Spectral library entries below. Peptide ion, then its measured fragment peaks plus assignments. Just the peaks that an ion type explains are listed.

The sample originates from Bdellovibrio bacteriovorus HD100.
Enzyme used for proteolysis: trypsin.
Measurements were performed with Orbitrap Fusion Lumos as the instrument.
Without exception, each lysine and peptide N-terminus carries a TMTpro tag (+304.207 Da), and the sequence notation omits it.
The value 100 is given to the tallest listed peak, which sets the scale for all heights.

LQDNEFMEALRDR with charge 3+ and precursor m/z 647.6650
120.080	26	imm. F
175.118	55	y1
244.092	7	QD internal
272.134	4	y2-H2O
273.118	5	y2-NH3
290.145	14	y2
305.214	7	intact tag
315.687	21	y5²⁺
380.207	4	y6²⁺
390.303	7	a1
391.159	4	NEF internal
418.297	37	b1
428.236	3	y3-H2O
429.218	7	y3-NH3
437.215	3	y7-NH3²⁺
445.727	4	y7²⁺
456.256	4	ALRD internal
519.262	35	y8²⁺
542.303	13	y4-NH3
546.355	24	b2
574.777	4	y9-H2O²⁺
583.784	6	y9²⁺
613.339	27	y5-NH3
630.368	12	y5
632.290	10	y10-NH3²⁺
640.804	100	y10²⁺
641.986	11	precursor-NH3³⁺
661.382	44	b3
742.382	31	y6-NH3
753.836	7	y12-NH3²⁺
759.409	8	y6
762.345	13	y12²⁺
775.423	25	b4
873.423	37	y7-NH3
883.931	47	b12²⁺
904.467	47	b5
1019.503	6	y8-H2O
1020.491	23	y8-NH3
1034.505	5	b6-NH3
1037.517	9	y8
1051.532	10	b6
1149.528	11	y9-NH3
1262.590	4	y10-H2O
1263.572	8	y10-NH3
1280.600	10	y10
1378.607	11	y11-NH3
1523.689	3	y12
Estimated confidence: firm

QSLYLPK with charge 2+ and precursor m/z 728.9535
305.214	35	intact tag
405.279	4	a1
433.274	20	b1
451.320	80	y1
520.306	16	b2
548.373	100	y2
633.389	30	b3
661.463	16	y3
796.452	58	b4
824.517	9	y4
909.539	51	b5
1024.647	5	y6
Estimated confidence: firm